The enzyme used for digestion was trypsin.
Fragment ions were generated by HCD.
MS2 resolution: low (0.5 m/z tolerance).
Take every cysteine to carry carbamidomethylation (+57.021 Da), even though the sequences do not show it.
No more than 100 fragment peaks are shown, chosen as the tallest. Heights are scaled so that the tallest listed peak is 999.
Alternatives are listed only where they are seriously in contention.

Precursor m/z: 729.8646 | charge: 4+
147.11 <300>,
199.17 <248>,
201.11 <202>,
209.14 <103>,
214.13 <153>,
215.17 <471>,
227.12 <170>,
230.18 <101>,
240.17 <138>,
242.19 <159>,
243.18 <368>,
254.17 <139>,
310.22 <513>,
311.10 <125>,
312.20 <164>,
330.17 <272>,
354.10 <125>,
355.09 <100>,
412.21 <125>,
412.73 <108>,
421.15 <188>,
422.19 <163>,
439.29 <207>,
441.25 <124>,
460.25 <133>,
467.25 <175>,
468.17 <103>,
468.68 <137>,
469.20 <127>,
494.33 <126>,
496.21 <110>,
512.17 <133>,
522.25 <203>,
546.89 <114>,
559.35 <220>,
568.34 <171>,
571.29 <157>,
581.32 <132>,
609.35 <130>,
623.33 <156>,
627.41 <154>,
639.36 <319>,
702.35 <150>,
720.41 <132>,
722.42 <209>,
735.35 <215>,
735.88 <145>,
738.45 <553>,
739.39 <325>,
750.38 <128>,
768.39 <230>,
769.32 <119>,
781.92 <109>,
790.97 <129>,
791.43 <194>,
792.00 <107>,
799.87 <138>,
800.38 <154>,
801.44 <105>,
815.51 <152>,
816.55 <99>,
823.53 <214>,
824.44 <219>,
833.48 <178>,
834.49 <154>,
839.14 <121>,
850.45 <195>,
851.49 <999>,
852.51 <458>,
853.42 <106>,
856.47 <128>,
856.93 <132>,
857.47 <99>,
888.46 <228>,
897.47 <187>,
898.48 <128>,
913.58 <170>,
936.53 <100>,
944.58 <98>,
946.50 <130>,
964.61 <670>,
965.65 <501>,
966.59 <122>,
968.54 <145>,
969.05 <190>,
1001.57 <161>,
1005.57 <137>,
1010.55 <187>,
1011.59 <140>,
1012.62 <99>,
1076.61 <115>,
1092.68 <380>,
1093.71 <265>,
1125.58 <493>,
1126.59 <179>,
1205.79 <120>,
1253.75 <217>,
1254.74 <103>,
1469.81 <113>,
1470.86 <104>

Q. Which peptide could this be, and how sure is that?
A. LEAAHTDLLQLLESEKDLEEAEEYK (prob. 99%)

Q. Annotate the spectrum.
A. 147.11 (y1+), 215.17 (a2+), 243.18 (b2+), 310.22 (y2+), 312.20 (b6++), 439.29 (y3+), 494.33 (a5+), 522.25 (b5+), 546.89 (b10++), 568.34 (y4+), 623.33 (b6+), 627.41 (y10++), 639.36 (y5+), 720.41 (b7-H2O+), 735.35 (y12++), 738.45 (b7+), 739.39 (b7+ 13C), 750.38 (y6-H2O+), 768.39 (y6+), 769.32 (y6+ 13C), 799.87 (y13++), 823.53 (a8+ or b15-H2O++), 833.48 (b8-H2O+), 851.49 (b8+), 852.51 (b8+ 13C), 856.47 (y14++), 897.47 (y7+), 898.48 (y7+ 13C), 936.53 (a9+), 964.61 (b9+), 965.65 (b9+ 13C), 1010.55 (y8+), 1011.59 (y8+ 13C), 1092.68 (b10+), 1093.71 (b10+ 13C), 1125.58 (y9+), 1126.59 (y9+ 13C), 1205.79 (b11+), 1253.75 (y10+), 1254.74 (y10+ 13C), 1469.81 (y12+), 1470.86 (y12+ 13C)

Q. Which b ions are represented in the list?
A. b2, b5, b6, b7, b8, b9, b10 and b11.

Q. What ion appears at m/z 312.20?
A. m/z 312.20 is labelled b6++, which refers to the first 6 residues (LEAAHT), charge 2+.

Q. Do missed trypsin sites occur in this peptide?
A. Missed cleavages: 1; C-terminal to K16.

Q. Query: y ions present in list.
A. y1, y2, y3, y4, y5, y6, y7, y8, y9, y10, y12, y13 and y14.